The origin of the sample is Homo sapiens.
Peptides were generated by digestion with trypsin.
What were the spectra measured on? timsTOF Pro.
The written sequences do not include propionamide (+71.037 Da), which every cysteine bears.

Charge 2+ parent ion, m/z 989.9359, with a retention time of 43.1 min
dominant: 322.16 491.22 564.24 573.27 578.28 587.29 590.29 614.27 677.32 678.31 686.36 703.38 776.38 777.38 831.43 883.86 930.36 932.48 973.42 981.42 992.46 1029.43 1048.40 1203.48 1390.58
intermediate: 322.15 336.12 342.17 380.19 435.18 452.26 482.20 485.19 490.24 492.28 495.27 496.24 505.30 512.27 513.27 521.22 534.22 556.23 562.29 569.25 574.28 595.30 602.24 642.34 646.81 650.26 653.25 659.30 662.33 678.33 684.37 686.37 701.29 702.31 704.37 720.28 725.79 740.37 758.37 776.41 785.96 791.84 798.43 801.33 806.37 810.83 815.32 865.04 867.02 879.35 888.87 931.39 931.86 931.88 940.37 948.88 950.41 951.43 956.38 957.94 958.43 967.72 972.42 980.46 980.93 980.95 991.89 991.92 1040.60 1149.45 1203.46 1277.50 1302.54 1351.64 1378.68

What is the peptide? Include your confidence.
VLESTM[Oxidation]VCVDNSEYM[Oxidation]R (0.99)

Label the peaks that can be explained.
322.16: y(2)
336.12: int. STM[Oxidation]
512.27: b(5)-18
602.24: y(9)^2
614.27: y(4)
659.30: b(6)-18
677.32: b(6)
701.29: y(5)
758.37: b(7)-18
776.38: b(7)
810.83: y(13)-17^2
883.86: y(14)^2
930.36: y(7)
931.39: y(15)-18^2
931.88: y(15)-17^2
957.94: prec-64^2
980.93: prec-18^2
981.42: prec-17^2
1029.43: y(8)
1203.48: y(9)
1302.54: y(10)

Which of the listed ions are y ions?
y2, y4, y5, y7, y8, y9, y10 and y14.